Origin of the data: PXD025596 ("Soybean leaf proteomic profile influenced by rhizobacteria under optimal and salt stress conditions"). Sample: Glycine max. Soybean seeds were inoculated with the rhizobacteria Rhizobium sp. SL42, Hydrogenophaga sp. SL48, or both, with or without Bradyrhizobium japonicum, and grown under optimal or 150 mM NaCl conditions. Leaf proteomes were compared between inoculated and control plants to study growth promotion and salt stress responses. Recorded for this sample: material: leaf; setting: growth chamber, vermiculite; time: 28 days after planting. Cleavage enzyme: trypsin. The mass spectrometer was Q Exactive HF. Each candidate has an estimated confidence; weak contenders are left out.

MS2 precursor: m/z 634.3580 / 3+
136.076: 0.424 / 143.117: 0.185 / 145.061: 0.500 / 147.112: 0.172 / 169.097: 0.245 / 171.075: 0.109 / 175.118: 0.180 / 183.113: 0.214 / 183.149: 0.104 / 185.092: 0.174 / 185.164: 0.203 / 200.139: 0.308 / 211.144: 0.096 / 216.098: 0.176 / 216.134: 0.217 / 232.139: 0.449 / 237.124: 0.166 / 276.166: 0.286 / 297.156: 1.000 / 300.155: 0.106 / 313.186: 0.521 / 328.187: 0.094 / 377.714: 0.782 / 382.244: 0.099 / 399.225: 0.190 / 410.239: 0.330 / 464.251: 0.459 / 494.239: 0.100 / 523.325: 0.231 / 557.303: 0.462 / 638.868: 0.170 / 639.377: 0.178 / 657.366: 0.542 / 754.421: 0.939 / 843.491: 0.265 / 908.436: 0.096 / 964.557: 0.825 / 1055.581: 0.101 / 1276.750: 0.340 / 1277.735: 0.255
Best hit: SGAPAQLPSKPLPPSQAVR (strong)
Precursor error: -0.5 ppm
Intensity explained: 53%
Bond coverage: 7 of 18
Organism: Glycine max
Order taken from the database: S1-G2, P4-L7, P8-K10, P11-L12, P14-V18
Peak annotations:
136.076: 0.424 <?> / 143.117: 0.185 <?> / 145.061: 0.500 <b2> / 147.112: 0.172 <?> / 169.097: 0.245 <?> / 171.075: 0.109 <?> / 175.118: 0.180 <y1> / 183.113: 0.214 <?> / 183.149: 0.104 <?> / 185.092: 0.174 <?> / 185.164: 0.203 <?> / 200.139: 0.308 <?> / 211.144: 0.096 <?> / 216.098: 0.176 <b3> / 216.134: 0.217 <?> / 232.139: 0.449 <?> / 237.124: 0.166 <?> / 276.166: 0.286 <?> / 297.156: 1.000 <int PAQ> / 300.155: 0.106 <?> / 313.186: 0.521 <int AQL> / 328.187: 0.094 <?> / 377.714: 0.782 <y7^2> / 382.244: 0.099 <?> / 399.225: 0.190 <?> / 410.239: 0.330 <int PAQL> / 464.251: 0.459 <?> / 494.239: 0.100 <b6-H2O> / 523.325: 0.231 <int PSKPL> / 557.303: 0.462 <?> / 638.868: 0.170 <y12^2> / 639.377: 0.178 <?> / 657.366: 0.542 <y6> / 754.421: 0.939 <y7> / 843.491: 0.265 <y16^2> / 908.436: 0.096 <?> / 964.557: 0.825 <y9> / 1055.581: 0.101 <?> / 1276.750: 0.340 <?> / 1277.735: 0.255 <?>